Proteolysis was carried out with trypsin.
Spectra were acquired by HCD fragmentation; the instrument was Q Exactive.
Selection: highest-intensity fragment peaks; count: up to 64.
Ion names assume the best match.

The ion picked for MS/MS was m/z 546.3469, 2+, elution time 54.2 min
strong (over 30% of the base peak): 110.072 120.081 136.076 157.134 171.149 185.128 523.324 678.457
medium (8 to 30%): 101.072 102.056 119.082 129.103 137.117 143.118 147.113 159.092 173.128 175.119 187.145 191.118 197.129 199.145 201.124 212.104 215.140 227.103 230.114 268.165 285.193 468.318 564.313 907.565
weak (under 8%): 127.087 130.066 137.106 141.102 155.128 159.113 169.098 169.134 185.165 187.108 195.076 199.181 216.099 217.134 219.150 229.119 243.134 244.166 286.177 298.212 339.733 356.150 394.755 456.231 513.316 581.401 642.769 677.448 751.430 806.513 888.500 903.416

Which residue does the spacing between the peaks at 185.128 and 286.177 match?
Between the peaks lies a gap of 101.049, matching threonine (T), for which the residue mass is 101.048.

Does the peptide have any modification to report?
Yes. Modification list: a heavy SILAC label on R10.

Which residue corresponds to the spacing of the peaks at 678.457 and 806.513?
Peak-to-peak difference 128.056; matches glutamine (Q), residue mass 128.059.

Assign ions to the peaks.
101.072 = immonium Q, 157.134 = a2, 185.128 = b2, 268.165 = b3-H2O, 286.177 = b3, 298.212 = y2, 339.733 = y6++, 468.318 = y4, 581.401 = y5, 678.457 = y6, 806.513 = y7, 907.565 = b9

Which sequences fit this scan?
ALTQPLGLLR[+10.0083] - 99%

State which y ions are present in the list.
y2, y4, y5, y6 and y7.

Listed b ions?
b2, b3 and b9.

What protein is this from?
Myeloid-associated differentiation marker (MYADM, Q96S97, Homo sapiens), residues 31 to 40.

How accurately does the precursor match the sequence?
We calculate m/z 546.3442, so the error is +5.0 ppm.